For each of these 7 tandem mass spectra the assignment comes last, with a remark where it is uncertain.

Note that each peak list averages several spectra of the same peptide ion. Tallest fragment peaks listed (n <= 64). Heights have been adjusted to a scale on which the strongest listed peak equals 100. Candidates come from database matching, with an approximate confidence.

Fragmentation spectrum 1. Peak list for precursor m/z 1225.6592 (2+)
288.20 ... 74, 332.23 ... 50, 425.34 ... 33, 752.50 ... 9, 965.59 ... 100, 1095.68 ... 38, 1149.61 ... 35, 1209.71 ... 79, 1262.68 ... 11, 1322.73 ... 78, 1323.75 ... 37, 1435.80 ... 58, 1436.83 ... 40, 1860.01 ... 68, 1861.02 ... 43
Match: ALFMQPTLLLLDEPTNHLDLR
Certainty: 90%
Modified residues: none | Bonds covered: 7 of 20 | Residues whose order the peaks leave open: A1-F3, M4-Q5, P6-L9, D12-E13, P14-D19, L20-R21
Matched peaks:
288.20 ... 74 = y2, 332.23 ... 50 = b3, 425.34 ... 33 = n/a, 752.50 ... 9 = n/a, 965.59 ... 100 = y8, 1095.68 ... 38 = n/a, 1149.61 ... 35 = n/a, 1209.71 ... 79 = y10, 1262.68 ... 11 = n/a, 1322.73 ... 78 = y11, 1323.75 ... 37 = y11 isotope, 1435.80 ... 58 = y12, 1436.83 ... 40 = y12 isotope, 1860.01 ... 68 = y16, 1861.02 ... 43 = y16 isotope

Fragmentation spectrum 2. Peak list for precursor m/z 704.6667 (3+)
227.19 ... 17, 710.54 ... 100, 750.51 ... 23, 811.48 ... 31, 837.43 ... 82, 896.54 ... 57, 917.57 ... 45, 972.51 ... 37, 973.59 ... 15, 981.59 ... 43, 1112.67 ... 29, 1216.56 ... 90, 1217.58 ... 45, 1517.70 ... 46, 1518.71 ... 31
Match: EREFGSMYTDWDILPPR
Certainty: 90%
Modified residues: none | Bonds covered: 5 of 16 | Residues whose order the peaks leave open: E1-M7, T9-D10, I13-R17
Matched peaks:
227.19 ... 17 = n/a, 710.54 ... 100 = y6, 750.51 ... 23 = b12-H2O^2+, 811.48 ... 31 = n/a, 837.43 ... 82 = b7, 896.54 ... 57 = y7, 917.57 ... 45 = n/a, 972.51 ... 37 = n/a, 973.59 ... 15 = n/a, 981.59 ... 43 = n/a, 1112.67 ... 29 = y9, 1216.56 ... 90 = b10, 1217.58 ... 45 = b10 isotope, 1517.70 ... 46 = b12, 1518.71 ... 31 = b12 isotope

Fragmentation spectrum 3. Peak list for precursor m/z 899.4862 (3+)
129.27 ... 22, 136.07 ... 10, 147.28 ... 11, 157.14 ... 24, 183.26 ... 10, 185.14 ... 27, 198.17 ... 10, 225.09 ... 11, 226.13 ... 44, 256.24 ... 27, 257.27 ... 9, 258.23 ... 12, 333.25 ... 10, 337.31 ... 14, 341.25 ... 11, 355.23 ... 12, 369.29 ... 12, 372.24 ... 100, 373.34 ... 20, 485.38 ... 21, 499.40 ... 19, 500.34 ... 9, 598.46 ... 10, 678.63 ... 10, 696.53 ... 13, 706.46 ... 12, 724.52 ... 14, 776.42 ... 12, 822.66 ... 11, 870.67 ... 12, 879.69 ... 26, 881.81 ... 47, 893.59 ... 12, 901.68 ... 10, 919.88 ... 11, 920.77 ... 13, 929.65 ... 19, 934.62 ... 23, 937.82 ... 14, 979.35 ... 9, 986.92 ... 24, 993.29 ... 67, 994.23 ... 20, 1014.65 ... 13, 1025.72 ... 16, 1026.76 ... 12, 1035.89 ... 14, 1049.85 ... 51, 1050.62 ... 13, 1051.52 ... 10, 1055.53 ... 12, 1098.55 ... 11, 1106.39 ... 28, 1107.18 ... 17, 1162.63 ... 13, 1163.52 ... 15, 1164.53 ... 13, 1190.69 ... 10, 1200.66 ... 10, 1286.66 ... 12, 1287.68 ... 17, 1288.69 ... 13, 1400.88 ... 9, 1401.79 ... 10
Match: AIAIMSHPIPN[Deamidated]TAESHSVQIILPQK
Certainty: 75%
Alternatives: AIAIMSHPIPNTAESHSVQ[Deamidated]IILPQK (prob. 20%)
The fragments leave the site open.
Matched peaks (first sequence):
129.27 ... 22 = n/a, 136.07 ... 10 = n/a, 147.28 ... 11 = y1, 157.14 ... 24 = a2, 183.26 ... 10 = n/a, 185.14 ... 27 = b2, 198.17 ... 10 = n/a, 225.09 ... 11 = n/a, 226.13 ... 44 = n/a, 256.24 ... 27 = b3, 257.27 ... 9 = n/a, 258.23 ... 12 = y2-NH3, 333.25 ... 10 = n/a, 337.31 ... 14 = n/a, 341.25 ... 11 = n/a, 355.23 ... 12 = y3-NH3, 369.29 ... 12 = b4, 372.24 ... 100 = y3, 373.34 ... 20 = y3 isotope, 485.38 ... 21 = y4, 499.40 ... 19 = n/a, 500.34 ... 9 = n/a, 598.46 ... 10 = y5, 678.63 ... 10 = n/a, 696.53 ... 13 = n/a, 706.46 ... 12 = b7-H2O, 724.52 ... 14 = b7 or b14^2+, 776.42 ... 12 = n/a, 822.66 ... 11 = n/a, 870.67 ... 12 = n/a, 879.69 ... 26 = n/a, 881.81 ... 47 = y16^2+, 893.59 ... 12 = p-H2O^3+, 901.68 ... 10 = n/a, 919.88 ... 11 = n/a, 920.77 ... 13 = n/a, 929.65 ... 19 = b18^2+ or y17-H2O^2+, 934.62 ... 23 = b9, 937.82 ... 14 = n/a, 979.35 ... 9 = n/a, 986.92 ... 24 = n/a, 993.29 ... 67 = b19^2+, 994.23 ... 20 = n/a, 1014.65 ... 13 = n/a, 1025.72 ... 16 = y9, 1026.76 ... 12 = y9 isotope, 1035.89 ... 14 = n/a, 1049.85 ... 51 = b20^2+, 1050.62 ... 13 = n/a, 1051.52 ... 10 = n/a, 1055.53 ... 12 = y19^2+, 1098.55 ... 11 = n/a, 1106.39 ... 28 = n/a, 1107.18 ... 17 = n/a, 1162.63 ... 13 = y10, 1163.52 ... 15 = b22^2+, 1164.53 ... 13 = n/a, 1190.69 ... 10 = n/a, 1200.66 ... 10 = n/a, 1286.66 ... 12 = n/a, 1287.68 ... 17 = n/a, 1288.69 ... 13 = n/a, 1400.88 ... 9 = n/a, 1401.79 ... 10 = n/a

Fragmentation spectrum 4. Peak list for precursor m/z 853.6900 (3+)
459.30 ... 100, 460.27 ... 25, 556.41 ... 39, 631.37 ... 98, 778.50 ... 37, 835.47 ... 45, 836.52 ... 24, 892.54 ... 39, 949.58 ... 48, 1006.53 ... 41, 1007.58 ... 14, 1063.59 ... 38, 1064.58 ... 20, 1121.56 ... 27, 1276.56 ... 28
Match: DFGDADAHGFEGGYGGGGGGFGDGGVAR
Certainty: 90%
Modified residues: none | Bonds covered: 9 of 27 | Residues whose order the peaks leave open: D1-G13, Y14-G15, G22-D23, G24-R28
Matched peaks:
459.30 ... 100 = y5, 460.27 ... 25 = y5 isotope, 556.41 ... 39 = n/a, 631.37 ... 98 = y7, 778.50 ... 37 = y8, 835.47 ... 45 = y9, 836.52 ... 24 = y9 isotope, 892.54 ... 39 = y10, 949.58 ... 48 = y11, 1006.53 ... 41 = y12, 1007.58 ... 14 = y12 isotope, 1063.59 ... 38 = y13, 1064.58 ... 20 = y13 isotope, 1121.56 ... 27 = n/a, 1276.56 ... 28 = b13

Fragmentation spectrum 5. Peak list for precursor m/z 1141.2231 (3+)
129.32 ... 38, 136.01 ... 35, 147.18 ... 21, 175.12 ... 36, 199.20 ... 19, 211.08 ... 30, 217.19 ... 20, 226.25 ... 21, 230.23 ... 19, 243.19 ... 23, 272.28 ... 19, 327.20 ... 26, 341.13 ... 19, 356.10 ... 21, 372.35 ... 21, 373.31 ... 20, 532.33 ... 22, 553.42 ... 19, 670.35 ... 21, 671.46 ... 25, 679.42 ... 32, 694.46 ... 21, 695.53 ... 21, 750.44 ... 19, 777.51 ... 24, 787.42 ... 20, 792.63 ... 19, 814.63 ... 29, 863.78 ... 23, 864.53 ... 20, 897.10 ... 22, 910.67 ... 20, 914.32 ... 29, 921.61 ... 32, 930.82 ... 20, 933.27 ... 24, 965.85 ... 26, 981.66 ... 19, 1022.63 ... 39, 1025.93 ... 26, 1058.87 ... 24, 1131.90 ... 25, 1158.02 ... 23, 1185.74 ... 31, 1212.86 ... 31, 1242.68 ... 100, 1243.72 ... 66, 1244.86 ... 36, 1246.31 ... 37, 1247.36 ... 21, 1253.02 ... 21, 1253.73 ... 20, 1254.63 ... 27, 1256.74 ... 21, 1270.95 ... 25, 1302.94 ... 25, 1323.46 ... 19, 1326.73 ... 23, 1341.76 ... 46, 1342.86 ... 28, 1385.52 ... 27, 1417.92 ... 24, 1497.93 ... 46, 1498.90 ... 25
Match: ATHVWVTDAESEEDGVVVGVVGYTEIFNAATR
Certainty: 99%
Modified residues: none | Bonds covered: 15 of 31 | Residues whose order the peaks leave open: A1-V6, T7-D8, E10-E12, E13-G15, G19-V20, N28-T31
Matched peaks:
129.32 ... 38 = n/a, 136.01 ... 35 = imm(Y), 147.18 ... 21 = n/a, 175.12 ... 36 = y1, 199.20 ... 19 = n/a, 211.08 ... 30 = n/a, 217.19 ... 20 = n/a, 226.25 ... 21 = n/a, 230.23 ... 19 = n/a, 243.19 ... 23 = n/a, 272.28 ... 19 = n/a, 327.20 ... 26 = n/a, 341.13 ... 19 = n/a, 356.10 ... 21 = n/a, 372.35 ... 21 = n/a, 373.31 ... 20 = n/a, 532.33 ... 22 = y5, 553.42 ... 19 = n/a, 670.35 ... 21 = n/a, 671.46 ... 25 = y12^2+, 679.42 ... 32 = y6, 694.46 ... 21 = b6, 695.53 ... 21 = n/a, 750.44 ... 19 = n/a, 777.51 ... 24 = b7-H2O, 787.42 ... 20 = n/a, 792.63 ... 19 = y7, 814.63 ... 29 = b15^2+, 863.78 ... 23 = n/a, 864.53 ... 20 = n/a, 897.10 ... 22 = n/a, 910.67 ... 20 = b8, 914.32 ... 29 = n/a, 921.61 ... 32 = y8, 930.82 ... 20 = n/a, 933.27 ... 24 = n/a, 965.85 ... 26 = n/a, 981.66 ... 19 = b9, 1022.63 ... 39 = y9, 1025.93 ... 26 = n/a, 1058.87 ... 24 = n/a, 1131.90 ... 25 = n/a, 1158.02 ... 23 = n/a, 1185.74 ... 31 = y10, 1212.86 ... 31 = n/a, 1242.68 ... 100 = y11, 1243.72 ... 66 = y11 isotope, 1244.86 ... 36 = n/a, 1246.31 ... 37 = n/a, 1247.36 ... 21 = n/a, 1253.02 ... 21 = n/a, 1253.73 ... 20 = n/a, 1254.63 ... 27 = n/a, 1256.74 ... 21 = y24^2+, 1270.95 ... 25 = n/a, 1302.94 ... 25 = n/a, 1323.46 ... 19 = n/a, 1326.73 ... 23 = b12, 1341.76 ... 46 = y12, 1342.86 ... 28 = y12 isotope, 1385.52 ... 27 = n/a, 1417.92 ... 24 = n/a, 1497.93 ... 46 = y14, 1498.90 ... 25 = y14 isotope

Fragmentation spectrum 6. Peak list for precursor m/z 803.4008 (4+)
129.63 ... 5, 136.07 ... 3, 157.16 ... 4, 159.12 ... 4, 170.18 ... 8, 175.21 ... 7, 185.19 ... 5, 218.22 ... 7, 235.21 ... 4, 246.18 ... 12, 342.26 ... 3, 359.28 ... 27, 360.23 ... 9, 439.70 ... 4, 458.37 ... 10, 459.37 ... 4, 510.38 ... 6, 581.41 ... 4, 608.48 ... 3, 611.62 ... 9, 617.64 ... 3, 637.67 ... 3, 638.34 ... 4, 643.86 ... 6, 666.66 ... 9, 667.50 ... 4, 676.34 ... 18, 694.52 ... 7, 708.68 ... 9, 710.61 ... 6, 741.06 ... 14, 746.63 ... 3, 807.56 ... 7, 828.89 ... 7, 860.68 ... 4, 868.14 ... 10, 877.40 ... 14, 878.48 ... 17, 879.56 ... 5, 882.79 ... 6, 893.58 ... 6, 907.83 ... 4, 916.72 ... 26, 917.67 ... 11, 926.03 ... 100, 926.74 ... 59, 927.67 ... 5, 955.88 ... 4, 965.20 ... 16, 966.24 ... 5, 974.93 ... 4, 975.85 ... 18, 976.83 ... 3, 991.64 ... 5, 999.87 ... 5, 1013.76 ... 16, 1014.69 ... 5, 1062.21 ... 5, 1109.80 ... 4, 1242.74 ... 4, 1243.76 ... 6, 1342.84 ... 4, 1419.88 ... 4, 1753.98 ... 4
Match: ALPSPLDALLPPPPPPGAGDGDGDDGGHTTLHR
Certainty: 90%
Modified residues: none | Bonds covered: 10 of 32 | Residues whose order the peaks leave open: A1-L2, P3-D7, A8-L10, P16-D24, D25-H32
Matched peaks:
129.63 ... 5 = n/a, 136.07 ... 3 = n/a, 157.16 ... 4 = n/a, 159.12 ... 4 = n/a, 170.18 ... 8 = n/a, 175.21 ... 7 = y1, 185.19 ... 5 = b2, 218.22 ... 7 = n/a, 235.21 ... 4 = n/a, 246.18 ... 12 = n/a, 342.26 ... 3 = n/a, 359.28 ... 27 = n/a, 360.23 ... 9 = n/a, 439.70 ... 4 = n/a, 458.37 ... 10 = n/a, 459.37 ... 4 = n/a, 510.38 ... 6 = n/a, 581.41 ... 4 = n/a, 608.48 ... 3 = n/a, 611.62 ... 9 = y19^3+, 617.64 ... 3 = n/a, 637.67 ... 3 = n/a, 638.34 ... 4 = n/a, 643.86 ... 6 = y20^3+, 666.66 ... 9 = n/a, 667.50 ... 4 = n/a, 676.34 ... 18 = b7-H2O or y21^3+, 694.52 ... 7 = b7, 708.68 ... 9 = y22^3+, 710.61 ... 6 = n/a, 741.06 ... 14 = y23^3+, 746.63 ... 3 = n/a, 807.56 ... 7 = n/a, 828.89 ... 7 = n/a, 860.68 ... 4 = n/a, 868.14 ... 10 = y18^2+, 877.40 ... 14 = n/a, 878.48 ... 17 = y8 or b9, 879.56 ... 5 = n/a, 882.79 ... 6 = n/a, 893.58 ... 6 = n/a, 907.83 ... 4 = n/a, 916.72 ... 26 = y19^2+, 917.67 ... 11 = n/a, 926.03 ... 100 = n/a, 926.74 ... 59 = n/a, 927.67 ... 5 = n/a, 955.88 ... 4 = n/a, 965.20 ... 16 = y20^2+, 966.24 ... 5 = n/a, 974.93 ... 4 = n/a, 975.85 ... 18 = n/a, 976.83 ... 3 = n/a, 991.64 ... 5 = b10, 999.87 ... 5 = n/a, 1013.76 ... 16 = y21^2+, 1014.69 ... 5 = n/a, 1062.21 ... 5 = y22^2+, 1109.80 ... 4 = b24^2+, 1242.74 ... 4 = n/a, 1243.76 ... 6 = n/a, 1342.84 ... 4 = n/a, 1419.88 ... 4 = n/a, 1753.98 ... 4 = n/a

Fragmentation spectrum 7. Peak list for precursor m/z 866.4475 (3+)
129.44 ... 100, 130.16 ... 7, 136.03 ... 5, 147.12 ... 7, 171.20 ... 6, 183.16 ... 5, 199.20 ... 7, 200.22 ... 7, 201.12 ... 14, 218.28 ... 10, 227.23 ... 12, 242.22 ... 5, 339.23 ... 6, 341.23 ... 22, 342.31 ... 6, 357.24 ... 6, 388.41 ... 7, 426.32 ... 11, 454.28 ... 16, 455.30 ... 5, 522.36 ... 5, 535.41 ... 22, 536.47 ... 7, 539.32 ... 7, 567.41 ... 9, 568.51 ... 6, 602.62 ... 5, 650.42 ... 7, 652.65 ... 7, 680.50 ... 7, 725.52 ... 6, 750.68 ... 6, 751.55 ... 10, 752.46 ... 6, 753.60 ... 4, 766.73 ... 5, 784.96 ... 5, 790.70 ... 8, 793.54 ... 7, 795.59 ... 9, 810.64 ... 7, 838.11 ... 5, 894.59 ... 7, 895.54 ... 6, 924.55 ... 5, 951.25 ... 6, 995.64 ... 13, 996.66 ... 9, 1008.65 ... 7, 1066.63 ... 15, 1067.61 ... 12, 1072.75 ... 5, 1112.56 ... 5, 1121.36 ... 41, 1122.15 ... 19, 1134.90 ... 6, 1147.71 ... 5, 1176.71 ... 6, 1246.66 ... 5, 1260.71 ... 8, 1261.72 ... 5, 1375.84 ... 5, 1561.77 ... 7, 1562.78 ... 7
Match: DLKPENILLDADGHAMLTDFGLAK
Certainty: 99%
Modified residues: none | Bonds covered: 17 of 23 | Residues whose order the peaks leave open: D1-L2, E5-N6, D10-A11, G13-H14, M16-L17, G21-L22
Matched peaks:
129.44 ... 100 = n/a, 130.16 ... 7 = y1-NH3, 136.03 ... 5 = n/a, 147.12 ... 7 = y1, 171.20 ... 6 = n/a, 183.16 ... 5 = n/a, 199.20 ... 7 = n/a, 200.22 ... 7 = y2-H2O, 201.12 ... 14 = a2 or y2-NH3, 218.28 ... 10 = y2, 227.23 ... 12 = n/a, 242.22 ... 5 = n/a, 339.23 ... 6 = b3-H2O, 341.23 ... 22 = n/a, 342.31 ... 6 = n/a, 357.24 ... 6 = b3, 388.41 ... 7 = y4, 426.32 ... 11 = a4, 454.28 ... 16 = b4, 455.30 ... 5 = b4 isotope, 522.36 ... 5 = n/a, 535.41 ... 22 = y5, 536.47 ... 7 = y5 isotope, 539.32 ... 7 = n/a, 567.41 ... 9 = b10-H2O^2+, 568.51 ... 6 = n/a, 602.62 ... 5 = n/a, 650.42 ... 7 = y6, 652.65 ... 7 = n/a, 680.50 ... 7 = n/a, 725.52 ... 6 = n/a, 750.68 ... 6 = n/a, 751.55 ... 10 = y7, 752.46 ... 6 = y7 isotope, 753.60 ... 4 = n/a, 766.73 ... 5 = n/a, 784.96 ... 5 = n/a, 790.70 ... 8 = y22^3+, 793.54 ... 7 = n/a, 795.59 ... 9 = n/a, 810.64 ... 7 = b7, 838.11 ... 5 = y16^2+, 894.59 ... 7 = y17^2+, 895.54 ... 6 = n/a, 924.55 ... 5 = n/a, 951.25 ... 6 = y18^2+, 995.64 ... 13 = y9, 996.66 ... 9 = y9 isotope, 1008.65 ... 7 = n/a, 1066.63 ... 15 = y10, 1067.61 ... 12 = y10 isotope, 1072.75 ... 5 = y20^2+, 1112.56 ... 5 = n/a, 1121.36 ... 41 = y21^2+, 1122.15 ... 19 = n/a, 1134.90 ... 6 = n/a, 1147.71 ... 5 = n/a, 1176.71 ... 6 = n/a, 1246.66 ... 5 = n/a, 1260.71 ... 8 = y12, 1261.72 ... 5 = y12 isotope, 1375.84 ... 5 = y13, 1561.77 ... 7 = y15, 1562.78 ... 7 = y15 isotope

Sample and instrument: The sample analysed here came from Zea mays. Which fragmentation method? HCD. The fragment scans are low resolution (about ±0.5 m/z).